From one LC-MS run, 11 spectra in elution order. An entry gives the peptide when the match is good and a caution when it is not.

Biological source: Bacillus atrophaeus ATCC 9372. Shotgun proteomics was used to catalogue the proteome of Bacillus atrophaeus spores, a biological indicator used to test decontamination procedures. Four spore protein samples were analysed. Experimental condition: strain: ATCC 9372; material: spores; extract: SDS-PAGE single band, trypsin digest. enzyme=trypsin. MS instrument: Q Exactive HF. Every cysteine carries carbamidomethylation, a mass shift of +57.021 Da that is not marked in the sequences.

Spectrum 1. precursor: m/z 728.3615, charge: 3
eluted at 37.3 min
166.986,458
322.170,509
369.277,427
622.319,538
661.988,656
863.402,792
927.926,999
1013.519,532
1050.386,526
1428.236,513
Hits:
* SLKEGLDQHPSISSEDRER | 0.60
* other | 0.40
Peak assignments: 863.402 (y15²⁺), 927.926 (y16²⁺)

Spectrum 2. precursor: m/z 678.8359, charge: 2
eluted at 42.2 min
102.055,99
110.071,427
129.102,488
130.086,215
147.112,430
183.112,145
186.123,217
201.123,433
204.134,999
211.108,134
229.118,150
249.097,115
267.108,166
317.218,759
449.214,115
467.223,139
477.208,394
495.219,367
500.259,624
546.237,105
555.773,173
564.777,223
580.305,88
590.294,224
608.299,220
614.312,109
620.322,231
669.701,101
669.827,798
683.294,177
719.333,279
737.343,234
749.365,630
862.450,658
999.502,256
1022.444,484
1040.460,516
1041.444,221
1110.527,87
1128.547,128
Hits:
* EVEHLETSDIGK | 0.99
Monoisotopic mass: 1355.6569 Da
Peak assignments: 102.055 (a1), 110.071 (immonium H), 129.102 (y1-H2O), 130.086 (y1-NH3), 147.112 (y1), 186.123 (y2-H2O), 201.123 (a2), 204.134 (y2), 211.108 (b2-H2O), 229.118 (b2), 249.097 (int(EH-H2O)), 267.108 (int(EH)), 317.218 (y3), 467.223 (a4), 477.208 (b4-H2O), 495.219 (b4), 500.259 (y9²⁺), 555.773 (y10-H2O²⁺), 564.777 (y10²⁺), 580.305 (a5), 590.294 (b5-H2O), 608.299 (b5), 614.312 (y11²⁺), 620.322 (y6), 669.827 (p-H2O²⁺), 719.333 (b6-H2O), 737.343 (b6), 749.365 (y7), 862.450 (y8), 999.502 (y9), 1022.444 (b9-H2O), 1040.460 (b9), 1110.527 (y10-H2O), 1128.547 (y10)

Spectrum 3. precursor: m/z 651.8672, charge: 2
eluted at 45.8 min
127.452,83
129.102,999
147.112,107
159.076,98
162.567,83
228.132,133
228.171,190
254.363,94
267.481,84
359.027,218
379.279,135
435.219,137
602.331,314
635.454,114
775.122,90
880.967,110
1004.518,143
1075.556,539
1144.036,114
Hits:
* VKAEDVIISGSGK | 0.90
Monoisotopic mass: 1301.7191 Da
Peak assignments: 129.102 (y1-H2O), 147.112 (y1), 228.171 (b2), 435.219 (y5), 602.331 (y12²⁺), 1004.518 (y10), 1075.556 (y11)

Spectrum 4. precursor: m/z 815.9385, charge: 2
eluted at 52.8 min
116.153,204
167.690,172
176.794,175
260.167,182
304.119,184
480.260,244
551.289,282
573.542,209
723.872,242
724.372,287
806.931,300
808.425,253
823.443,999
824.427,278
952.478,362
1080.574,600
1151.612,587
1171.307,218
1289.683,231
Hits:
* AIASHAKEPFALGYR | 0.90
Monoisotopic mass: 1629.8627 Da
Peak assignments: 551.289 (b6), 723.872 (y13²⁺), 724.372 (y13²⁺ M+1), 806.931 (p-H2O²⁺), 808.425 (b8), 823.443 (y7), 952.478 (y8), 1080.574 (y9), 1151.612 (y10)

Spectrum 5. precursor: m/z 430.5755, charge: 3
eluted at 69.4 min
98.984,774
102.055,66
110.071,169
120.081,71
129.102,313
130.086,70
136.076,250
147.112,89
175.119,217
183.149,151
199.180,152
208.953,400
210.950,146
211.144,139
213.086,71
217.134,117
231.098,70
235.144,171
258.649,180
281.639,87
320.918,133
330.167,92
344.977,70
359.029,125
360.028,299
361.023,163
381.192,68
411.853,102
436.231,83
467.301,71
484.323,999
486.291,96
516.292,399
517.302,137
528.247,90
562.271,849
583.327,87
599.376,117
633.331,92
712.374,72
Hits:
* QRYNPFPLVR | 0.90
Monoisotopic mass: 1288.7040 Da
Peak assignments: 120.081 (immonium F), 136.076 (immonium Y), 175.119 (y1), 281.639 (b4²⁺), 330.167 (b5²⁺), 467.301 (y4-NH3), 484.323 (y4), 562.271 (b4)

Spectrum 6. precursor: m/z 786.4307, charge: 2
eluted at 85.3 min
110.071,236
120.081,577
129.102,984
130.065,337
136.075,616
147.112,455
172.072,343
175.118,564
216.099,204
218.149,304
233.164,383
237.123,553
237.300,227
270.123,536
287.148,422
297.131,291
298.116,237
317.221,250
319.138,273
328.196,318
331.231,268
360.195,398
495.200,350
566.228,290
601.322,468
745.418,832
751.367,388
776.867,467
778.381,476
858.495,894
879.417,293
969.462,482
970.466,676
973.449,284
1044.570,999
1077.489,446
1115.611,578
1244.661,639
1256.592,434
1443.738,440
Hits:
* KAQEAWLSIQLER | 0.99
Monoisotopic mass: 1570.8467 Da
Peak assignments: 175.118 (y1), 328.196 (b3), 745.418 (y6), 858.495 (y7), 1044.570 (y8), 1115.611 (y9), 1244.661 (y10), 1443.738 (y12)

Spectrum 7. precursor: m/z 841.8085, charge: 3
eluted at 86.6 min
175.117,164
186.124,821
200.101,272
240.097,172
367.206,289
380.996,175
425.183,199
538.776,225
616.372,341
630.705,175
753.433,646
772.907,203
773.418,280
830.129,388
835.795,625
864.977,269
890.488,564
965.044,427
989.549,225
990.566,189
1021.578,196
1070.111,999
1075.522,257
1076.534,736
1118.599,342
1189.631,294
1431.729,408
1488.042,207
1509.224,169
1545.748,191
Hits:
* QAGKPLSIALLGNAAEVHHTLLNR | 0.99
Monoisotopic mass: 2522.4081 Da
Peak assignments: 175.117 (y1), 186.124 (int(GK)), 200.101 (b2), 240.097 (b3-NH3), 367.206 (b4-H2O), 616.372 (y5), 753.433 (y6), 772.907 (y14²⁺), 835.795 (p-H2O³⁺), 864.977 (y16²⁺), 890.488 (y7), 965.044 (y18²⁺), 989.549 (y8), 1021.578 (y19²⁺), 1070.111 (y20²⁺), 1118.599 (y9), 1189.631 (y10), 1431.729 (y13)

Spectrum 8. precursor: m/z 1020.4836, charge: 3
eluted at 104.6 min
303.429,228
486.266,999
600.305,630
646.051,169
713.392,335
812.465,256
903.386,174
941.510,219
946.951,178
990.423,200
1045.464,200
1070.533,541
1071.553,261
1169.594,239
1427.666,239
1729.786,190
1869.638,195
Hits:
* KM(ox)QNNINGEWVDSTGAEVEEVINPANGK | 0.90
Monoisotopic mass: 3058.4302 Da
Peak assignments: 486.266 (y5), 600.305 (y6), 713.392 (y7), 812.465 (y8), 941.510 (y9), 1045.464 (b9), 1070.533 (y10), 1169.594 (y11), 1729.786 (y17)

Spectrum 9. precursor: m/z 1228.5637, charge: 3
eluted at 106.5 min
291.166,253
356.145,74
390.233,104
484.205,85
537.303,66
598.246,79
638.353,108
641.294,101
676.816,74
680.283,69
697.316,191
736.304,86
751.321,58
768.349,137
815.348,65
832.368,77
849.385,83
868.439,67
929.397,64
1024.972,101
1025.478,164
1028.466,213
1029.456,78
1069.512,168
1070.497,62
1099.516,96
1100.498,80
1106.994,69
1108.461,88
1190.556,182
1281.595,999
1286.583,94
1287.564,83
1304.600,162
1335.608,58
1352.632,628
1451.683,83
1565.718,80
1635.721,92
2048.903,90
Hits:
* GQYQAGMIDGSPVPAYPEEQNVAPDSNTETFVSGK | 0.90
Monoisotopic mass: 3682.6733 Da
Peak assignments: 291.166 (y3), 356.145 (int(PEE)), 390.233 (y4), 484.205 (int(PEEQ)), 537.303 (y5), 598.246 (int(PEEQN)), 638.353 (y6), 641.294 (y12²⁺), 676.816 (y13²⁺), 697.316 (int(PEEQNV)), 736.304 (b7), 832.368 (b8-NH3), 849.385 (b8), 868.439 (y8), 1024.972 (y19²⁺), 1025.478 (y19²⁺ M+1), 1069.512 (y10), 1108.461 (b11), 1190.556 (y22²⁺), 1281.595 (y12), 1286.583 (b13-H2O), 1287.564 (b13-NH3), 1304.600 (b13), 1335.608 (y13-NH3), 1352.632 (y13), 1451.683 (y14), 1565.718 (y15), 1635.721 (b16), 2048.903 (y19)

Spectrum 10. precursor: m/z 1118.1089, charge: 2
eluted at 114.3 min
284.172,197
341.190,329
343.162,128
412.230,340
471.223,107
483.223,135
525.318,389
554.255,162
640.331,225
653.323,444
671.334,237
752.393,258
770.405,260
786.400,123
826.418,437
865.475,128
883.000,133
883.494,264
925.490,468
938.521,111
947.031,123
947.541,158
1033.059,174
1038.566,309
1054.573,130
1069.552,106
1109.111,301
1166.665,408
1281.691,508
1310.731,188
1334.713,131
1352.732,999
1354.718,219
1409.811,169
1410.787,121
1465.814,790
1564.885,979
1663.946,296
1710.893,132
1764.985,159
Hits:
* GIGDQTVVIADKIVWDIAGHK | 0.99
Monoisotopic mass: 2234.2059 Da
Peak assignments: 284.172 (y2), 341.190 (y3), 343.162 (b4), 412.230 (y4), 471.223 (b5), 525.318 (y5), 554.255 (b6-H2O), 640.331 (y6), 653.323 (b7-H2O), 671.334 (b7), 752.393 (b8-H2O), 770.405 (b8), 826.418 (y7), 865.475 (b9-H2O), 883.000 (y16²⁺), 883.494 (b9), 925.490 (y8), 938.521 (y17-NH3²⁺), 947.031 (y17²⁺), 1033.059 (y19²⁺), 1038.566 (y9), 1069.552 (b11), 1109.111 (p-H2O²⁺), 1166.665 (y10), 1281.691 (y11), 1310.731 (b13), 1334.713 (y12-H2O), 1352.732 (y12), 1409.811 (b14), 1465.814 (y13), 1564.885 (y14), 1663.946 (y15), 1710.893 (b16), 1764.985 (y16)

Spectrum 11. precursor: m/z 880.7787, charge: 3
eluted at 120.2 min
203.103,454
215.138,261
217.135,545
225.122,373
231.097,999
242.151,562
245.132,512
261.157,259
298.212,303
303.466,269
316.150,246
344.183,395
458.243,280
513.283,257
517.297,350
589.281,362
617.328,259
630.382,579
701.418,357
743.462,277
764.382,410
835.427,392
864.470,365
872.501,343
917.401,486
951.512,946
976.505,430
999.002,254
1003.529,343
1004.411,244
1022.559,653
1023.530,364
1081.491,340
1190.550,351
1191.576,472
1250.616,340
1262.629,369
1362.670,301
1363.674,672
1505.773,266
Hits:
* MLVNMPGNM(ox)LTATDLASYAVELAAK | 0.85
* other | 0.15
Monoisotopic mass: 2639.3009 Da
Peak assignments: 217.135 (a2), 245.132 (b2), 458.243 (b4), 589.281 (b5), 630.382 (y6), 701.418 (y7), 951.512 (y9), 1022.559 (y10), 1505.773 (y15-H2O)
Another precursor seems to contribute: TEIVSLPHDITIADMMEIIQIEK, 3+, precursor 880.46. Ions: 231.097 (b2), 344.183 (b3), 517.297 (y4), 743.462 (y6), 872.501 (y7)